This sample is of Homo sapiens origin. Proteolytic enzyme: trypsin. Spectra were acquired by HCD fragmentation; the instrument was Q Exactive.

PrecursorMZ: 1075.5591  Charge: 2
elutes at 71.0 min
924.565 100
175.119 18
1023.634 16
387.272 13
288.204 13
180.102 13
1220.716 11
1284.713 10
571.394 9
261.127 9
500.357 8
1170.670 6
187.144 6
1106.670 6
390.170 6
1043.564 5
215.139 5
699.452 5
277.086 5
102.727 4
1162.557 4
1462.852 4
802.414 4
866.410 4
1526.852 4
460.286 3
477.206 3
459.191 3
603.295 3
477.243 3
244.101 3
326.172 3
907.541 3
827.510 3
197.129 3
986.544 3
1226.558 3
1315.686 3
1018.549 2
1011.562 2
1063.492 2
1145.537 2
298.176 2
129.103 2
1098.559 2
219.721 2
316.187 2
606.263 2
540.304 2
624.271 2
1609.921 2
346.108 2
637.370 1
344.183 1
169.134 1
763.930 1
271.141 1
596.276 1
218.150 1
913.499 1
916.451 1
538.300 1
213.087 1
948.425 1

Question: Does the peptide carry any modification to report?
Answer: Yes. To report: oxidation on M2, a diglycine remnant of ubiquitin on K6 and oxidation on M8.

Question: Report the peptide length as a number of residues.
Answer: Its length is 17 residues.

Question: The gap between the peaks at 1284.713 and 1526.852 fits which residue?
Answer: The interval measures 242.139 and matches lysine (K) with a diglycine remnant of ubiquitin, residue mass 242.138.

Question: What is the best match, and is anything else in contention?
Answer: IM(ox)ESFK(gg)NM(ox)VPQQALVIR
Confidence in the match: high
Other candidates: n/a

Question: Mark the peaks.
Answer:
* 175.119 = y1
* 197.129 = b2-CH4SO
* 261.127 = b2
* 277.086 = M(ox)E internal
* 288.204 = y2
* 326.172 = b3-CH4SO
* 387.272 = y3
* 390.170 = b3
* 459.191 = b4-H2O
* 477.206 = b4
* 477.243 = SFK(gg) internal
* 500.357 = y4
* 538.300 = PQQAL internal
* 571.394 = y5
* 596.276 = a5
* 603.295 = K(gg)NM(ox)V internal
* 606.263 = b5-H2O
* 624.271 = b5
* 637.370 = PQQALV internal
* 699.452 = y6
* 763.930 = y12++
* 802.414 = b6-CH4SO
* 827.510 = y7
* 866.410 = b6
* 907.541 = y8-NH3
* 916.451 = b7-CH4SO
* 924.565 = y8
* 1023.634 = y9
* 1043.564 = p-CH4SO++
* 1063.492 = b8-CH4SO
* 1106.670 = y10-CH4SO
* 1162.557 = b9-CH4SO
* 1170.670 = y10
* 1220.716 = y11-CH4SO
* 1226.558 = b9
* 1284.713 = y11
* 1462.852 = y12-CH4SO
* 1526.852 = y12
* 1609.921 = y13-CH4SO

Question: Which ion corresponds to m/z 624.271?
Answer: The annotation at m/z 624.271 is b5, which stands for the first 5 residues (IMESF), charge 1+.

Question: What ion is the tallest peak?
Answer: Peak at m/z 924.565, assigned y8: the last 8 residues (PQQALVIR), charge 1+.